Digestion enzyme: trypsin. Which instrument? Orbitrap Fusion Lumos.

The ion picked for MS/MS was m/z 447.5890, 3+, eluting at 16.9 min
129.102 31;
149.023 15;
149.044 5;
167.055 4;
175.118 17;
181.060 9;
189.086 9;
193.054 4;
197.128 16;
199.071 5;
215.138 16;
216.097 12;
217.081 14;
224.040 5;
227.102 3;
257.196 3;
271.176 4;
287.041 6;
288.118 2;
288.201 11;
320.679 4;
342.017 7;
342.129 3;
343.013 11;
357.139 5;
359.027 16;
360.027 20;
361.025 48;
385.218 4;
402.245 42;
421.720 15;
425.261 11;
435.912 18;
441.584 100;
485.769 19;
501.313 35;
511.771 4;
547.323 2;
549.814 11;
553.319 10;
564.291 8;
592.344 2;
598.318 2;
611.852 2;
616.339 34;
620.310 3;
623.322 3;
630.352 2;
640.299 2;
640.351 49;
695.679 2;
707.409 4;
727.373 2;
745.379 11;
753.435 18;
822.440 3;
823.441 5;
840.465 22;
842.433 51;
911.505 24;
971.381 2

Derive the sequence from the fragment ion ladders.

The precursor's neutral mass is 1339.745 Da, given m/z 447.5890 and charge 3+.

Reading from the C-terminal end, the y series starts at water plus a proton (19.018):
y1 175.118: +156.100 = R
y2 288.201: +113.083 = L/I
y3 402.245: +114.044 = N
y4 501.313: +99.068 = V
y5 616.339: +115.026 = D
y6 745.379: +129.040 = E
y7 842.433: +97.054 = P
Gap between the last y ion and the whole peptide (MH+): 498.32 = an unresolved gap

Together the steps give <498.32>PEDVNLR, with each open stretch written as its mass. L stands for leucine or isoleucine, which have the same mass.

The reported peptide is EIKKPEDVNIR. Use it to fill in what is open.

The gap of 498.32 is EIKK, calculated 498.317.
The peptide's calculated mass is 1339.746 Da.

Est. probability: 99%
Ion assignments: 441.584 (precursor-H2O^3), 842.433 (y7), 402.245 (y3), 501.313 (y4), 616.339 (y5), 485.769 (y8^2), 175.118 (y1), 215.138 (a2), 421.720 (y7^2), 288.201 (y2), 745.379 (y6), 549.814 (y9^2), 385.218 (y3-NH3), 271.176 (y2-NH3), 707.409 (b6-H2O), 257.196 (int KK), 227.102 (int PE), 342.129 (int PED), 822.440 (b7-H2O), 727.373 (y6-H2O)
Looks chimeric with: SQSEASISQHLR (3+), giving 216.097 (b2), 425.261 (y3), 553.319 (y4), 640.351 (y5), 753.435 (y6), 840.465 (y7), 911.505 (y8)